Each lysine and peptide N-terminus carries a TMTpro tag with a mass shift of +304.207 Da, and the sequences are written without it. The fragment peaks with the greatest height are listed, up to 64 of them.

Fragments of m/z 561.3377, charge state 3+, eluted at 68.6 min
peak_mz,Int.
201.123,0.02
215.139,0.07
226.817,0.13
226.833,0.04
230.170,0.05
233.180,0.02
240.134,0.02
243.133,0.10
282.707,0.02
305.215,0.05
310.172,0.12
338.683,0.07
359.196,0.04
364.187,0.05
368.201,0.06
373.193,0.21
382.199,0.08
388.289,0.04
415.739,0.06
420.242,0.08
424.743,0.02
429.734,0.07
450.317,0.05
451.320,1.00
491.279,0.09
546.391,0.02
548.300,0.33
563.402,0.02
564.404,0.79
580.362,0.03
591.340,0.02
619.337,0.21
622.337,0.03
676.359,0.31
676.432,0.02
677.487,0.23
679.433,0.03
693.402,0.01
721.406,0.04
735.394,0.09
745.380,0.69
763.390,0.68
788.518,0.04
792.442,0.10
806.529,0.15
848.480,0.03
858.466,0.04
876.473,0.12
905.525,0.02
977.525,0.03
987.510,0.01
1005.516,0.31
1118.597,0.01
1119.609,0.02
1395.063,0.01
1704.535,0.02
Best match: DAGAGSIEILK (secure)
Calculated mass: 1680.9907 Da | Explained intensity: 79% | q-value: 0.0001 | From protein: Polyketide cyclase (Bd3674, Q6MH82) | Residues: 87-97 | Neutral mass: 1680.991 Da
Marked peaks: 201.123 = int(SI); 215.139 = int(IE-CO); 243.133 = int(IE); 282.707 = y2^2; 305.215 = intact tag; 420.242 = b1; 451.320 = y1; 491.279 = b2; 546.391 = y2-H2O; 548.300 = b3; 564.404 = y2; 591.340 = a4; 619.337 = b4; 676.359 = b5; 677.487 = y3; 735.394 = a6; 745.380 = b6-H2O; 763.390 = b6; 788.518 = y4-H2O; 806.529 = y4; 848.480 = a7; 858.466 = b7-H2O; 876.473 = b7; 977.525 = a8; 987.510 = b8-H2O; 1005.516 = b8; 1118.597 = b9; 1119.609 = b9+i

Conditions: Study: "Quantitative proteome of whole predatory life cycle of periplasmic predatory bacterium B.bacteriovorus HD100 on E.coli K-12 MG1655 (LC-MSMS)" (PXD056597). Sample origin: Bdellovibrio bacteriovorus HD100. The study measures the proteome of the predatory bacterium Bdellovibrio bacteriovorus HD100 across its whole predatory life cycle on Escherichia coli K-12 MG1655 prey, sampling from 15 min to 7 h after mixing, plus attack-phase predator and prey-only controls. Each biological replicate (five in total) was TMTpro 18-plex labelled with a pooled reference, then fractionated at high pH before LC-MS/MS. Recorded for this sample: strain: HD100 and K-12 MG1655; material: cell pellet; genotype: wild type; medium: Ca/HEPES buffer. Digest: trypsin. Mass spectrometer used: Orbitrap Fusion Lumos.